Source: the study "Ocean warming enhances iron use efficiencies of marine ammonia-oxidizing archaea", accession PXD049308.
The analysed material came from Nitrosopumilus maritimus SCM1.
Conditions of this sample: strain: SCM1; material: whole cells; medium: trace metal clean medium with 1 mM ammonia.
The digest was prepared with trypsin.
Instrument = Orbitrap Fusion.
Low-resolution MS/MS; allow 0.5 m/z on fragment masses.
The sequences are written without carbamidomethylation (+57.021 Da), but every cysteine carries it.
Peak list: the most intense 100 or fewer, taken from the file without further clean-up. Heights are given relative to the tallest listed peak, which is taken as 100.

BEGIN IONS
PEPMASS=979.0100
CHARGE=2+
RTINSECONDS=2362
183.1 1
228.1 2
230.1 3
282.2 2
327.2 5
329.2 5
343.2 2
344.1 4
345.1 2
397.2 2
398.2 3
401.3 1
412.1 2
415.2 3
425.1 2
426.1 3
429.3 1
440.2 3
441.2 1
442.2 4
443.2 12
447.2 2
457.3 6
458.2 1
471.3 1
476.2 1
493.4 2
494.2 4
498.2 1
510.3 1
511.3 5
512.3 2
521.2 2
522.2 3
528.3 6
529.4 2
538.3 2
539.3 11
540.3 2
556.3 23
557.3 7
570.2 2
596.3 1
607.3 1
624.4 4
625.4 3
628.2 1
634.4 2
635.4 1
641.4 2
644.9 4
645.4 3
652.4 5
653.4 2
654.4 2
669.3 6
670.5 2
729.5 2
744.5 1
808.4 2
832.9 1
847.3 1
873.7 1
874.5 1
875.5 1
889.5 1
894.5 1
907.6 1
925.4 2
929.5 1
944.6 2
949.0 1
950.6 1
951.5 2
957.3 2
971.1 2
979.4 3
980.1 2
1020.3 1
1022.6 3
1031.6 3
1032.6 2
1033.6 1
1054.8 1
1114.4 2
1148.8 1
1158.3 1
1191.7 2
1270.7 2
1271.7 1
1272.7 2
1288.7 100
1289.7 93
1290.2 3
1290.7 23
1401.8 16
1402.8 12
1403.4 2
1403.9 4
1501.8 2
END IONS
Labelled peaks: b3 at 343.2; b4-NH3 at 440.2; b4 at 457.3; b4 13C at 458.2; a5 at 528.3; b5-H2O at 538.3; b5-NH3 at 539.3; b5-NH3 13C at 540.3; b5 at 556.3; b5 13C at 557.3; y11^2 at 644.9; b6-NH3 at 652.4; b6-NH3 13C at 653.4; b6 at 669.3; b6 13C at 670.5; y9 at 1031.6; y9 13C at 1032.6; y11 at 1288.7; y11 13C at 1289.7; y12 at 1401.8; y12 13C at 1402.8
Matches:
- INDNVIPCSAETELLLR, probability 0.99
Formula: C83H141N23O29S
Explained intensity: 61%
Backbone bonds with an ion: 5 of 16
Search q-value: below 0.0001
Protein match: GTP-binding protein HSR1-related (Nmar_1534, A9A4X6)
Organism: Nitrosopumilus maritimus
Order not shown by the fragments: I1-D3, P7-C8, S9-R17